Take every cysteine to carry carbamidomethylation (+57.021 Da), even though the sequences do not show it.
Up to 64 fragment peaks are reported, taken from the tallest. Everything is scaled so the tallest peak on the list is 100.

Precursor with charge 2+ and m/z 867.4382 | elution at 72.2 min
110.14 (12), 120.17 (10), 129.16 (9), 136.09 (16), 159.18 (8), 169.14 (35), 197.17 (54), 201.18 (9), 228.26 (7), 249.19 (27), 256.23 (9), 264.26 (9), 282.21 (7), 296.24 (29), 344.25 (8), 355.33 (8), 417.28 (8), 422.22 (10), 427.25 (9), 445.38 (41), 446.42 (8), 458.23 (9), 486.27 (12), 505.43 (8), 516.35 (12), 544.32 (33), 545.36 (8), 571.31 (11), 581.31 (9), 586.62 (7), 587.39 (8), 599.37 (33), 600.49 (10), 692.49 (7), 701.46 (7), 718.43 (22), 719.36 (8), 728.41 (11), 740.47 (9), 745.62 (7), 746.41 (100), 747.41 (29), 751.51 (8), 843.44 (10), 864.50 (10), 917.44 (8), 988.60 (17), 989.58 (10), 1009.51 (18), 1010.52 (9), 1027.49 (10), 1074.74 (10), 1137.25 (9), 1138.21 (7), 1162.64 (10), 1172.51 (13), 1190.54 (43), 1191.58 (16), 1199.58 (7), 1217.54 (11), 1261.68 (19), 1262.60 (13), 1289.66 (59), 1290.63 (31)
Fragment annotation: y2 +VM at 249.19 | y4 +PV at 445.38 | y5 +V at 544.32 | y9 at 988.60 | b3 +HSG at 282.21 | b5 +GF at 486.27 | b6 +I at 599.37 | b7 +F at 746.41 | b8 +P at 843.44 | b8++ at 422.22 | b10 +PS at 1027.49 | b11 +Y at 1190.54 | b12 +V at 1289.66 | y4-H2O at 427.25 | b6-H2O at 581.31 | b7-H2O at 728.41 | b10-H2O at 1009.51 | b11-H2O at 1172.51 | a2 at 197.17 | a5 at 458.23 | a6 at 571.31 | a7 at 718.43 | a11 at 1162.64 | a12 at 1261.68 | Imm-F at 120.17 | Imm-Y at 136.09 | y4 13C at 446.42 | y5 13C at 545.36 | b6 13C at 600.49 | b7 13C at 747.41 | y9 13C at 989.58 | b10-H2O 13C at 1010.52 | b11 13C at 1191.58 | b12 13C at 1290.63
Suggested sequence: HSGGFIFPPSYVPVVM
Assignment confidence: 99%
Mods: none
Calculated monoisotopic mass: 1732.8647 Da
Error: -1.6 ppm
Cleavages seen: 9 of 15
Neutral mass: 1732.862 Da
Residues whose order the peaks leave open: H1-G3, G4-F5, P9-S10, P13-V14, V15-M16

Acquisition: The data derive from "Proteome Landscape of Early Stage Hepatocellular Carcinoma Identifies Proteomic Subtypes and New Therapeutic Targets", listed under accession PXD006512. The analysed material came from Homo sapiens. Digestion of the proteins employed trypsin. Instrument = Orbitrap Fusion; fragmentation = HCD. Expect fragment mass errors of up to 0.5 m/z.